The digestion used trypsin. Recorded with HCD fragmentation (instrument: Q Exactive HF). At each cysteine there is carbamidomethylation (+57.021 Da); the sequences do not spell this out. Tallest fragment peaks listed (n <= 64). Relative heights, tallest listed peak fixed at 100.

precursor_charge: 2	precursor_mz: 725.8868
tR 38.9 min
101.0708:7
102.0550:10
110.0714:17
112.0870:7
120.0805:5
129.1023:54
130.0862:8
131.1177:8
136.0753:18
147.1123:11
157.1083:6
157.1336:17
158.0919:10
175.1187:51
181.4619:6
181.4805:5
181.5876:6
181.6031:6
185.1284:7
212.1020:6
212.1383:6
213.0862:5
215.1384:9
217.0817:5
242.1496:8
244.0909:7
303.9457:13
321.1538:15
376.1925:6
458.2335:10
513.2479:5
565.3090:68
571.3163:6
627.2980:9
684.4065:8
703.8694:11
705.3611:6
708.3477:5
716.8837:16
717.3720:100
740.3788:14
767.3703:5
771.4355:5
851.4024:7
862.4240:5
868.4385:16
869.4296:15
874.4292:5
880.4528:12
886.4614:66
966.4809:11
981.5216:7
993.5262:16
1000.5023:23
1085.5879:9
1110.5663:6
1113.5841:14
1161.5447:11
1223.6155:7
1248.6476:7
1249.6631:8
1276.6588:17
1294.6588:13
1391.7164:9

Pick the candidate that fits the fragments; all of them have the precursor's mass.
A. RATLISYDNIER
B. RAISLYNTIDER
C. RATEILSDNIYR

The peptide is RATEILSDNIYR (C).

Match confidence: 99%
Peak assignments: 102.0550 -> immonium E, 112.0870 -> immonium R-NH3, 136.0753 -> immonium Y, 157.1083 -> y(1)-H2O, 158.0919 -> y(1)-NH3, 175.1187 -> y(1), 321.1538 -> y(2)-NH3, 458.2335 -> b(4), 565.3090 -> y(4), 571.3163 -> b(5), 684.4065 -> b(6), 716.8837 -> prec-H2O++, 717.3720 -> prec-NH3++, 767.3703 -> y(6), 771.4355 -> b(7), 868.4385 -> b(8)-H2O, 869.4296 -> b(8)-NH3, 880.4528 -> y(7), 886.4614 -> b(8), 993.5262 -> y(8), 1000.5023 -> b(9), 1085.5879 -> a(10), 1113.5841 -> b(10), 1223.6155 -> y(10), 1276.6588 -> b(11), 1294.6588 -> y(11)
Looks chimeric with: KM(ox)EGDLNEMEIQLNHSNR (3+, m/z 725.34): 376.1925 -> y(3), 627.2980 -> y(5), 740.3788 -> y(6), 981.5216 -> y(8), 1110.5663 -> y(9)